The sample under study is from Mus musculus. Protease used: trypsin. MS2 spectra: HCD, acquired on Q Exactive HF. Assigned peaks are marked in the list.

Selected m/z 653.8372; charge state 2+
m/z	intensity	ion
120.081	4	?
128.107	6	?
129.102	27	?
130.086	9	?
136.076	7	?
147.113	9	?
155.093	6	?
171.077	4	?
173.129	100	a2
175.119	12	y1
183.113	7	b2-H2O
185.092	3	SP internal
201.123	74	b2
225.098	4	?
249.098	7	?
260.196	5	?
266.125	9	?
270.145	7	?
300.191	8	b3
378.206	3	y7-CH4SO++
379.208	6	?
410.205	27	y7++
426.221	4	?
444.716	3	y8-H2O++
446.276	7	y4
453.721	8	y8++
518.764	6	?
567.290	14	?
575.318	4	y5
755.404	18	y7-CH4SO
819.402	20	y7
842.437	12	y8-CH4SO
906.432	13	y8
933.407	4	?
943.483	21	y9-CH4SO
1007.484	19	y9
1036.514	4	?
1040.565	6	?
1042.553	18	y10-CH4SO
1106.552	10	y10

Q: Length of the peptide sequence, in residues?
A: 12 residues long.

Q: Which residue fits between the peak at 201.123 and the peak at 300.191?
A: The gap comes to 99.068. The residue that fits is valine (V), residue mass 99.068.

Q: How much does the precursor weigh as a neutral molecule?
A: From (m/z − 1.00728) × 2 we get 1305.660 Da.

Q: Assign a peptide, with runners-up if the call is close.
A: TVVTSPM[Oxidation]EGTIR
Reliability: 0.99

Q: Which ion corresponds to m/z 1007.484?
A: At m/z 1007.484: y9, corresponding to the last 9 residues (TSPMEGTIR), charge 1+.

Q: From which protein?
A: Pyruvate carboxylase, mitochondrial (Pc, Q05920), residues 1147 to 1158 (shared; other genes: 1).